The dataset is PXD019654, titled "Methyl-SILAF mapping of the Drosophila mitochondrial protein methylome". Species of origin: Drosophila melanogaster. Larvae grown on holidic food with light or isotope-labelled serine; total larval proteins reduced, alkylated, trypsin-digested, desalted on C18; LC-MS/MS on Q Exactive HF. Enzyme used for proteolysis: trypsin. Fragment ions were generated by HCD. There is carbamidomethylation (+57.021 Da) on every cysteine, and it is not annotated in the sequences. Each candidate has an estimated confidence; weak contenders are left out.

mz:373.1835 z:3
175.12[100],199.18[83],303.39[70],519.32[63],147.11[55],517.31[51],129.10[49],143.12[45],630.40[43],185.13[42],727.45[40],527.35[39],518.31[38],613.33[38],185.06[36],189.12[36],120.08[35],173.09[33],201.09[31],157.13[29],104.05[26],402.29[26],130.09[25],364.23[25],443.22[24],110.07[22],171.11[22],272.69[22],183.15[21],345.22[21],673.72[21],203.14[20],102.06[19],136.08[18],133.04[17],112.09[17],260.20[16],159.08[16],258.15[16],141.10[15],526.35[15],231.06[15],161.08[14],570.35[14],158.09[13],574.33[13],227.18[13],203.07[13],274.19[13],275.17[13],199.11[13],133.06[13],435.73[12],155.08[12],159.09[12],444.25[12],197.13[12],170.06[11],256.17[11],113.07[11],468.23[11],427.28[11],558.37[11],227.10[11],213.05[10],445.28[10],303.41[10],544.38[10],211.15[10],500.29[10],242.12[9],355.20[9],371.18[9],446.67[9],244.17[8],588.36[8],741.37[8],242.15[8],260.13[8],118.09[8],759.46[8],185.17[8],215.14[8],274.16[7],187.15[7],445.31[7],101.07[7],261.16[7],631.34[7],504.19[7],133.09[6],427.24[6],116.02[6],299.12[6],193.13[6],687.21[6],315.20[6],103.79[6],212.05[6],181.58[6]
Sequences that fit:
  DDCPLDKVR, probability 0.99
Formula: C45H76N14O17S
Monoisotopic mass: 1116.5234 Da
Cleavages seen: 7 of 8
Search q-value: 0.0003
Protein's organism: Drosophila melanogaster
Precursor neutral mass: 1116.529 Da
Order not fixed by the main ion series: none
Fragment ions: 175.12 -> y1, 274.19 -> y2, 402.29 -> y3, 517.31 -> y4, 630.40 -> y5, 727.45 -> y6, 364.23 -> y6²⁺, 444.25 -> y7²⁺, 231.06 -> b2, 158.09 -> y1-NH3, 193.13 -> y3-NH3²⁺, 435.73 -> y7-NH3²⁺, 213.05 -> b2-H2O, 203.07 -> a2, 371.18 -> int. CPL, 112.09 -> Imm-R-NH3, 133.04 -> Imm-C(cam)